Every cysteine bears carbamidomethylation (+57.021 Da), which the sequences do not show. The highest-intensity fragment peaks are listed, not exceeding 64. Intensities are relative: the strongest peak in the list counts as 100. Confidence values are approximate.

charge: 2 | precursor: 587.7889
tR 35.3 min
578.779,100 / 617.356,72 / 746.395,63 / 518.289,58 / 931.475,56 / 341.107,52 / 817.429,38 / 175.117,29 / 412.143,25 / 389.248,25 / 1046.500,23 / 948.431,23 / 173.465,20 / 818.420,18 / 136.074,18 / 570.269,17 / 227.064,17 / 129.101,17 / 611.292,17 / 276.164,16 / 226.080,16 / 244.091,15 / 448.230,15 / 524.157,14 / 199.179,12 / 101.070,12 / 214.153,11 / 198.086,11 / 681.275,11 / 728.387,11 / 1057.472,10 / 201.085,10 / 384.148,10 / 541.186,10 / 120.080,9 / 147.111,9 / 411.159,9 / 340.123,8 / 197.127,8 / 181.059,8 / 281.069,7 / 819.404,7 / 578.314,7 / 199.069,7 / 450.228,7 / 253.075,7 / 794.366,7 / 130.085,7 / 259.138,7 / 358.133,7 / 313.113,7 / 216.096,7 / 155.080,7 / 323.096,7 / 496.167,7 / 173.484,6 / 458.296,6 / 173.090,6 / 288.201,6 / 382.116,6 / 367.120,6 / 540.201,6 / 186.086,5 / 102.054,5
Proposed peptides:
1. QDNAEVEITR [0.99]
Modifications: none; Formula: C47H79N15O20; Calculated mass: 1173.5626 Da; Explained intensity: 66%; Bond coverage: 9 of 9; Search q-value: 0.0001; Precursor neutral mass: 1173.563 Da; Residues whose order the peaks leave open: none
Ion assignments: 175.12: y1, 276.16: y2, 389.25: y3, 518.29: y4, 617.36: y5, 746.40: y6, 817.43: y7, 931.48: y8, 1046.50: y9, 244.09: b2, 358.13: b3, 259.14: y2-NH3, 728.39: y6-H2O, 226.08: b2-H2O, 227.06: b2-NH3, 340.12: b3-H2O, 341.11: b3-NH3, 411.16: b4-H2O, 412.14: b4-NH3, 540.20: b5-H2O, 541.19: b5-NH3, 101.07: a1, 216.10: a2, 578.78: precursor-H2O(2+), 173.09: internal AE-CO, 186.09: internal NA, 201.09: internal AE, 102.05: imm E

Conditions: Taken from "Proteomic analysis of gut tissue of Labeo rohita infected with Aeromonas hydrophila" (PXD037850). In terms of species, the sample is from Labeo rohita. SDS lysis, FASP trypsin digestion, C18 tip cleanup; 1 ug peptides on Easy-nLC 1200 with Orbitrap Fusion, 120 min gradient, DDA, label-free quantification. Proteins were digested with trypsin. Tandem mass spectra were obtained on Orbitrap Fusion by means of HCD fragmentation.